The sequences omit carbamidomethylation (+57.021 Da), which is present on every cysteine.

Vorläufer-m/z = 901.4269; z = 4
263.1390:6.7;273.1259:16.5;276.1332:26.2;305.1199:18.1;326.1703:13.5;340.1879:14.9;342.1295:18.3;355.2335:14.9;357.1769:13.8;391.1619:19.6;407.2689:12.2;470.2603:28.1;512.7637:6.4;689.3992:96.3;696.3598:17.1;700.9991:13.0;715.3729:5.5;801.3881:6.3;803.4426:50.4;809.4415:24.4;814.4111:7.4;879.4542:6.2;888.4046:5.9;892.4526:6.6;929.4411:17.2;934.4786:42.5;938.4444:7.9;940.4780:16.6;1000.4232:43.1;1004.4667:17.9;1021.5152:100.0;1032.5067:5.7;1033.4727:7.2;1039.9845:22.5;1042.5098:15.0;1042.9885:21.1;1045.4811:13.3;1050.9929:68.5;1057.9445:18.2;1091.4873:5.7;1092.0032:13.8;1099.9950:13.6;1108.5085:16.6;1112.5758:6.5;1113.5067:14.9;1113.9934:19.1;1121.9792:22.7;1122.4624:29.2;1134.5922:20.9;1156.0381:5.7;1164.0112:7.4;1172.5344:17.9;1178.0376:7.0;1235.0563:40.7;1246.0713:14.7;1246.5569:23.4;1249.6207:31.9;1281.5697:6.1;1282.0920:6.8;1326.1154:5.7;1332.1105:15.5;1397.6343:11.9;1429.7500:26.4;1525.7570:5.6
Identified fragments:
407.27,y(3)
689.40,y(6)
803.44,y(7)
934.48,y(8)
1021.52,y(9)
1134.59,y(10)
1249.62,y(11)
1050.99,y(19) 2+
1108.51,y(20) 2+
1172.53,y(21) 2+
1246.07,y(22) 2+
1281.57,y(23) 2+
1332.11,y(24) 2+
1397.63,y(25) 2+
355.23,b(3)
470.26,b(4)
696.36,b(6)
809.44,b(7)
940.48,b(8)
1112.58,b(10)
1100.00,y(20)-NH3 2+
1164.01,y(21)-NH3 2+
276.13,int FQ
340.19,int PEI
342.13,int DPE
357.18,int LQD
391.16,int FQD
Best match: LLQDPEIMTAFQDPEVAAAFQDISMNPANFIK and a calcium ion in place of two protons (+37.947 Da), position not fixed by the fragments
How sure: fairly confident
Not ruled out: none
From protein: STI1 domain-containing protein (PSYICH_LOCUS5181, A0A9P0CQ41)
Protein positions: 578-609
Organism: Psylliodes chrysocephalus
Measured neutral mass: 3601.678 Da

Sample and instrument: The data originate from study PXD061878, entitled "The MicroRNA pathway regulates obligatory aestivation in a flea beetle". Organism: Psylliodes chrysocephalus. The sample: material: whole body, adult females (pool of 4). Proteolytic enzyme: trypsin. Instrument and fragmentation method: Q Exactive, HCD.